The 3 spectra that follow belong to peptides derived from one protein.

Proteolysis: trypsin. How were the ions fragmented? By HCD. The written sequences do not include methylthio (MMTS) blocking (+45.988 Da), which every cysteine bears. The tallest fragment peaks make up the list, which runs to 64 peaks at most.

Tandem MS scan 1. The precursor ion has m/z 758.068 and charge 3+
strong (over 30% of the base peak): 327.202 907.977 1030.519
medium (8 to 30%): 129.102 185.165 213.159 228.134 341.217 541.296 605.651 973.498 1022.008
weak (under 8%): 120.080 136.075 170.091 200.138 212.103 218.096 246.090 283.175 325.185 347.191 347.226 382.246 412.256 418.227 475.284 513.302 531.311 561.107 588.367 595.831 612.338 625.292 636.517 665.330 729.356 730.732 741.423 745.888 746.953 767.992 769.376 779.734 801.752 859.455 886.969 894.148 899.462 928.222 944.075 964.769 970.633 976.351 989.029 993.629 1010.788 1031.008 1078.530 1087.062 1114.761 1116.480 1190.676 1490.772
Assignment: VLNMPNLNADQRNGFIQSLK
Confidence: 0.99
Fragment matches:
- y(16)^2, 907.977
- b(3), 327.202
- y(18)^2, 1030.519
- a(2), 185.165
- b(2), 213.159
- y(1)-18, 129.102
- y(17)^2, 973.498
- internal LN, 228.134
- y(18)-17^2, 1022.008
- internal NM-28, 218.096
- y(3), 347.226
- b(16)^2, 899.462
- internal PN, 212.103
- b(14)^2, 769.376
- y(10), 1190.676
- y(15)^2, 859.455
- y(4), 475.284
- y(13), 1490.772
- internal PNL, 325.185
- y(10)^2, 595.831
- y(19)^2, 1087.062
- internal LN-28, 200.138
- internal PNLNAD, 625.292
- immonium F, 120.080
- y(13)^2, 745.888
- internal NM, 246.090
- y(5), 588.367
- y(19)-17^2, 1078.530

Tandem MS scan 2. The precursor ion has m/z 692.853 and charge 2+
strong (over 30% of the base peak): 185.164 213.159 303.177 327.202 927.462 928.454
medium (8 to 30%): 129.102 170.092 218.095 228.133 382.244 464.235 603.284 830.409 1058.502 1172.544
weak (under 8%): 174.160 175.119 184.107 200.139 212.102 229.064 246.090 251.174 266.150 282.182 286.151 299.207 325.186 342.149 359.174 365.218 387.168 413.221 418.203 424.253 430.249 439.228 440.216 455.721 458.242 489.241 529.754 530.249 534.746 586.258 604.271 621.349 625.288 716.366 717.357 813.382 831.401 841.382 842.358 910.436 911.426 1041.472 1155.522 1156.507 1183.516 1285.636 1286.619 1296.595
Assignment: VLNMPNLNADQR
Confidence: 0.99
Fragment matches:
- y(8), 927.462
- b(3), 327.202
- b(2), 213.159
- a(2), 185.164
- y(2), 303.177
- y(10), 1172.544
- y(8)^2, 464.235
- internal LN, 228.133
- y(9), 1058.502
- internal NM-28, 218.095
- y(5), 603.284
- y(7), 830.409
- y(4), 489.241
- y(6), 716.366
- y(8)-17, 910.436
- internal NM, 246.090
- internal PN, 212.102
- y(1), 175.119
- y(10)-17, 1155.522
- y(9)^2, 529.754
- y(3), 418.203
- y(8)-17^2, 455.721
- b(4), 458.242
- internal PNL, 325.186
- internal PNLNAD, 625.288
- y(2)-17, 286.151
- y(5)-17, 586.258
- y(11), 1285.636
- internal LNM, 359.174
- a(3), 299.207
- a(4), 430.249
- internal PNLN, 439.228
- y(7)-17, 813.382
- internal PN-28, 184.107
- internal LN-28, 200.139
- y(9)-17, 1041.472

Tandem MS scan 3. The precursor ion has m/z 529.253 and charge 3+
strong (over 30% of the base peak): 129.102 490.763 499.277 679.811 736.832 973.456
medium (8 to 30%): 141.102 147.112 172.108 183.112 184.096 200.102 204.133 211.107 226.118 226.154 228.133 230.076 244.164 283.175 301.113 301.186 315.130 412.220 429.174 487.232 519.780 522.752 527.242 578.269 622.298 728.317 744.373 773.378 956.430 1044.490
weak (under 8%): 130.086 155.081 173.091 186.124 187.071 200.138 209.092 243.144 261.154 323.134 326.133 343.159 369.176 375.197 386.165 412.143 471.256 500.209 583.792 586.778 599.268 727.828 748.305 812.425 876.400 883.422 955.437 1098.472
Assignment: LNDAQAPKEEDNNK
Confidence: 0.99
Fragment matches:
- y(1)-18, 129.102
- y(8), 973.456
- y(13)^2, 736.832
- y(12)^2, 679.811
- y(13)-17^2, 728.317
- y(9), 1044.490
- y(8)^2, 487.232
- y(11)^2, 622.298
- y(9)^2, 522.752
- internal NDA, 301.113
- y(1), 147.112
- internal DAQ, 315.130
- y(10)-17^2, 578.269
- b(2)-17, 211.107
- y(8)-17, 956.430
- b(2), 228.133
- internal NDAQ, 429.174
- internal PKEED, 599.268
- y(2), 261.154
- a(2), 200.138
- y(1)-17, 130.086
- y(2)-18, 243.144
- b(3)-17, 326.133
- y(10)^2, 586.778
- y(7), 876.400
- internal DAQA, 386.165
- y(3), 375.197
- y(6), 748.305
- y(8)-18, 955.437
- y(13)-18^2, 727.828
- b(3), 343.159

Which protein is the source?
Immunoglobulin G-binding protein A (spa, P38507, Staphylococcus aureus).

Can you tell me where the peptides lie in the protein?
VLNMPNLNADQR (50-61), VLNMPNLNADQRNGFIQSLK (50-69), LNDAQAPKEEDNNK (320-333).

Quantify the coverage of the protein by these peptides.
34 out of 508 residues (7%).